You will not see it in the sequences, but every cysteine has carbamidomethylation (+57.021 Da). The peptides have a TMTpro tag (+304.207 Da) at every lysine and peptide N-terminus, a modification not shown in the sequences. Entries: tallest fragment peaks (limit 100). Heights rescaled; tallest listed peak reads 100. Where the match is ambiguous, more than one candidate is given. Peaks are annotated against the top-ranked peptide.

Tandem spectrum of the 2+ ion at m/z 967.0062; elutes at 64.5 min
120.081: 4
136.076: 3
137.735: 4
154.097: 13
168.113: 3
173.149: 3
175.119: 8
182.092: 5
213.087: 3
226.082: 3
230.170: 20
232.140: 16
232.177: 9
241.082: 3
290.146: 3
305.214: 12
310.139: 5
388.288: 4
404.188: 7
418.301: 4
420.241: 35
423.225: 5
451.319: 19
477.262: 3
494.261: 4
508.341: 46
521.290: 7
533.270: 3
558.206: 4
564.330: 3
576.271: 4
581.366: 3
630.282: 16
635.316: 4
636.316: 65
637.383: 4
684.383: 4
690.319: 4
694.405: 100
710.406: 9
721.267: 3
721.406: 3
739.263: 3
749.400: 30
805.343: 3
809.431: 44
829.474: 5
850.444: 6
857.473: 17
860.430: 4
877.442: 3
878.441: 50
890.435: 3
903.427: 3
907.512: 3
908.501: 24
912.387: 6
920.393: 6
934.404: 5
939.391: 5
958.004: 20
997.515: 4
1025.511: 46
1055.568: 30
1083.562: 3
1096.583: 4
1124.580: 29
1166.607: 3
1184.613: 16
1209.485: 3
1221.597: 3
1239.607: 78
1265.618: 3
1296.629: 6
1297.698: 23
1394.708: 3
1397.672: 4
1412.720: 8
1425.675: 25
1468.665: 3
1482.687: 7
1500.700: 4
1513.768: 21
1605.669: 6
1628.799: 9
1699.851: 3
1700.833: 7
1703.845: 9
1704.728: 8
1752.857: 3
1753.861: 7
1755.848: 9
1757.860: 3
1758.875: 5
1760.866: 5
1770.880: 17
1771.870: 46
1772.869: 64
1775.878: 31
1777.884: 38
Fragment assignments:
451.319 y1
508.341 y2
637.383 y3
694.405 y4
809.431 y5
908.501 y6
1055.568 y7
1184.613 y8
1297.698 y9
1412.720 y10
1513.768 y11
420.241 b1
521.290 b2
636.316 b3
749.400 b4
878.441 b5
1025.511 b6
1124.580 b7
1239.607 b8
1296.629 b9
1425.675 b10
1482.687 b11
1166.607 y8-H2O
1394.708 y10-H2O
860.430 b5-H2O
1221.597 b8-H2O
721.406 a4
850.444 a5
997.515 a6
1096.583 a7
1397.672 a10
958.004 prec-H2O 2+
120.081 imm(F)
305.214 whole tag
Interpretation: DTDLEFVDGEGK - very strong
Modifications: only the fixed ones
Formula: C72[13C]14H135N15[15N]4O30
Calculated monoisotopic mass: 1931.9973 Da
Precursor mass error: +0.3 ppm
Explained intensity: 60%
Backbone bonds with an ion: 11 of 11
Protein match: Leucine-rich repeat LGI family member 3 (Lgi3, Q8K406)
Location: 376-387
Order taken from the database: none

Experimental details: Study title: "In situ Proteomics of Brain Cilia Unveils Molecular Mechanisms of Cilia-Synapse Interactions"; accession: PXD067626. The sample derives from Mus musculus. Recorded for this sample: extract: streptavidin-enriched biotinylated proteins; fraction: fraction 2. Peptides were generated by digestion with trypsin. These are HCD spectra.